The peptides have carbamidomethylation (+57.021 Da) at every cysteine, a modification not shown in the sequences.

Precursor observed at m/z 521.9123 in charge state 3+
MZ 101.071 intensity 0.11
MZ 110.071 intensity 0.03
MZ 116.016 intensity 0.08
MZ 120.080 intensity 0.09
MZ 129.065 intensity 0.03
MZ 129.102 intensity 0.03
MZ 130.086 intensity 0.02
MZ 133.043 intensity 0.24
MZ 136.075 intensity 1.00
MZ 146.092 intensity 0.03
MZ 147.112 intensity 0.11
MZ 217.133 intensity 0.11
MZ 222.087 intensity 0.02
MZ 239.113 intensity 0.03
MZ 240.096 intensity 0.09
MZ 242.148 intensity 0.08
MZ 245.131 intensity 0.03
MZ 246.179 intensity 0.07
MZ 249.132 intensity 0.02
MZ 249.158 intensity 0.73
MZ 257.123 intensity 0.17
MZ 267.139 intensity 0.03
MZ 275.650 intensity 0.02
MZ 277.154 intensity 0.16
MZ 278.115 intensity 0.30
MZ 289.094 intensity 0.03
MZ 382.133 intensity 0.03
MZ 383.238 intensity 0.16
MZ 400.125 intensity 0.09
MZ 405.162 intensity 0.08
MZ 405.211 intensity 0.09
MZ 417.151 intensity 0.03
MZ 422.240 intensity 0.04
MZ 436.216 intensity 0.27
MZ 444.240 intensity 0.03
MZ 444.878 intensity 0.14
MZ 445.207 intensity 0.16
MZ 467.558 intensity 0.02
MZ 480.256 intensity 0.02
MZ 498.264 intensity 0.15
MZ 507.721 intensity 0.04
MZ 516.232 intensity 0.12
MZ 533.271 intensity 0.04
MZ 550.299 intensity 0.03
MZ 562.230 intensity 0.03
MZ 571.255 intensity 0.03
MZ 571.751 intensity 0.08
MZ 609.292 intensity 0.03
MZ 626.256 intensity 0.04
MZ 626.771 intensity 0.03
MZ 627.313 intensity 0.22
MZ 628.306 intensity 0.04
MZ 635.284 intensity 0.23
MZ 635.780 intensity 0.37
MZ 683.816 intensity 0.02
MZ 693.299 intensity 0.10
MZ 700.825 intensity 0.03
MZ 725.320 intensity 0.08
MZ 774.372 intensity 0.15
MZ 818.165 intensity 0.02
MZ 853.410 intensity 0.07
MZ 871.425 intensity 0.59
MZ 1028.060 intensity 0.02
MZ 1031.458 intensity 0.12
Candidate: YLQQCPFEDHVK
P(correct): 0.99
Other candidates: none
Modified residues: only the fixed ones
Formula: C70H102N18O21S
Calculated mass: 1562.7188 Da
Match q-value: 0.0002
Organism: Homo sapiens
Precursor neutral mass: 1562.715 Da
Termini: one end was not made by the enzyme
Residues the ladder does not order: none
Fragment assignments: immonium Q at 101.071 | immonium H at 110.071 | immonium F at 120.080 | y1-H2O at 129.102 | y1-NH3 at 130.086 | immonium C(cam) at 133.043 | immonium Y at 136.075 | y1 at 147.112 | int LQ at 242.148 | y2 at 246.179 | a2 at 249.158 | int QQ at 257.123 | b2 at 277.154 | int QC at 289.094 | int EDH at 382.133 | y3 at 383.238 | b3 at 405.211 | int QQC at 417.151 | y7++ at 436.216 | y11+++ at 467.558 | y4-H2O at 480.256 | y4 at 498.264 | y8-NH3++ at 507.721 | y8++ at 516.232 | b4 at 533.271 | y9-H2O++ at 571.255 | y9-NH3++ at 571.751 | y5-H2O at 609.292 | int PFEDH at 626.256 | y5 at 627.313 | y10-H2O++ at 635.284 | y10-NH3++ at 635.780 | b5 at 693.299 | y11++ at 700.825 | int PFEDHV at 725.320 | y6 at 774.372 | y7-H2O at 853.410 | y7 at 871.425 | y8 at 1031.458

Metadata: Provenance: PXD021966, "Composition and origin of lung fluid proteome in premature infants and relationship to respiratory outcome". Taxon: Homo sapiens. Global proteomics of tracheal aspirate and plasma from intubated extremely premature infants with lung injury, to find the composition and origin of lung fluid proteins and candidate biomarkers of later respiratory outcome. This deposit contains tracheal aspirate and plasma runs from different infants. Experimental condition: material: tracheal aspirate; clinical group: intubated premature infant with lung injury. Cleavage enzyme: trypsin. Tandem mass spectra were obtained on Q Exactive by means of HCD fragmentation.